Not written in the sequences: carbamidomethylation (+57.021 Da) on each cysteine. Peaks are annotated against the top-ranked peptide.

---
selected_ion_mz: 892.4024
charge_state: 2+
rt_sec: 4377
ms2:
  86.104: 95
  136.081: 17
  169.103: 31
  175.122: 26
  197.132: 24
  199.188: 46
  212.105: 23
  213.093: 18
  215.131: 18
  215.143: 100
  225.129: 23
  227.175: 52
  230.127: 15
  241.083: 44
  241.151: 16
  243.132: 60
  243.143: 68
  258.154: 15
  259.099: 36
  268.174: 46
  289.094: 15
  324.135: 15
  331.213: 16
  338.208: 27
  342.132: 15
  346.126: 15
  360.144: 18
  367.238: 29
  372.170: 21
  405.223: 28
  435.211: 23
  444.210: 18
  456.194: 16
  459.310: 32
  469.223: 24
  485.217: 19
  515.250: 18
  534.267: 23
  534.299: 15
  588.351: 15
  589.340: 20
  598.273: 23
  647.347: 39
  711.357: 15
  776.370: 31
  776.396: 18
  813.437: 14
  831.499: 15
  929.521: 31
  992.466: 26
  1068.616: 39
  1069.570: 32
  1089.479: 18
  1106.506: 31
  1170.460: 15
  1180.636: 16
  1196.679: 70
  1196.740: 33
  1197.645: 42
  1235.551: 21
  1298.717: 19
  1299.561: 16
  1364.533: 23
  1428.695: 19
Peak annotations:
y(1) 175.122
y(3) 469.223
y(4) 598.273
y(5) 711.357
y(10) 1299.561
b(2) 243.132
y(2)-CH4SO 258.154
y(3)-CH4SO 405.223
y(4)-CH4SO 534.267
y(6)-CH4SO 776.396
y(8)-CH4SO 992.466
y(10)-CH4SO 1235.551
b(2)-H2O 225.129
b(3)-H2O 338.208
a(2) 215.143
First choice: ELLEENTDEIEFM[Oxidation]R
Assignment confidence: highly likely, 90%
Also possible: none found
PTMs: oxidation on M13 | Chemical formula: C75H118N18O30S | Theoretical neutral mass: 1782.7982 Da | Precursor mass error: -4.5 ppm | Explained intensity: 25% | Backbone bonds with an ion: 6 of 13 | Observed mass: 1782.790 Da

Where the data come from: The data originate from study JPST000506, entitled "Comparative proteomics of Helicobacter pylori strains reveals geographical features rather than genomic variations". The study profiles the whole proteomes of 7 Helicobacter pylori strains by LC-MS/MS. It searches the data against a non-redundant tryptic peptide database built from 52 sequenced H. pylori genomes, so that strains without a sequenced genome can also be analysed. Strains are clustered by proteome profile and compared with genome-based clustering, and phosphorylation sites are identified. The sample: organism: Helicobacter pylori. Proteins were digested with trypsin.